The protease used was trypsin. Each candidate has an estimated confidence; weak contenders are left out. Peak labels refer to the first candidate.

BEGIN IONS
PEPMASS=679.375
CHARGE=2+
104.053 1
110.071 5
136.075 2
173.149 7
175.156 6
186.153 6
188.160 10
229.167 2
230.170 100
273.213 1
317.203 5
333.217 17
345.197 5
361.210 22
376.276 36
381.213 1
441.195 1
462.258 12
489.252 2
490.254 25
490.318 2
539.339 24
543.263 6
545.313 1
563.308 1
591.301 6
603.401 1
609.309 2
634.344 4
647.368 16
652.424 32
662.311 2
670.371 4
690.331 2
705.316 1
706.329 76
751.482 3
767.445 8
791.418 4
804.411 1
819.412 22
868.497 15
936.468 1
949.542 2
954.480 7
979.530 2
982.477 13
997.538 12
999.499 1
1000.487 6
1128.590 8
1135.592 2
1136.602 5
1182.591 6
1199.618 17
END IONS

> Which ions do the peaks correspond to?
y1 +K[TMT6plex] = 376.276; y2 +Y = 539.339; y3 +L = 652.424; y4 +D = 767.445; y5 +T = 868.497; y6 +E = 997.538; b1 +[TMT6plex]-M = 361.210; b2 +E = 490.254; b3 +T = 591.301; b4 +D = 706.329; b5 +L = 819.412; b6 +Y = 982.477; y6-18 = 979.530; a1 = 333.217; a2 = 462.258; a3 = 563.308; a5 = 791.418; a6 = 954.480; precursor-18^2 = 670.371; immonium M = 104.053; immonium Y = 136.075; whole tag = 230.170

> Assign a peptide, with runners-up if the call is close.
[TMT6plex]-METDLYK[TMT6plex] - high

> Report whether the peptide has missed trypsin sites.
Zero missed sites.

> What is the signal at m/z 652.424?
What appears at m/z 652.424 is y3, namely the last 3 residues (LYK), charge 1+.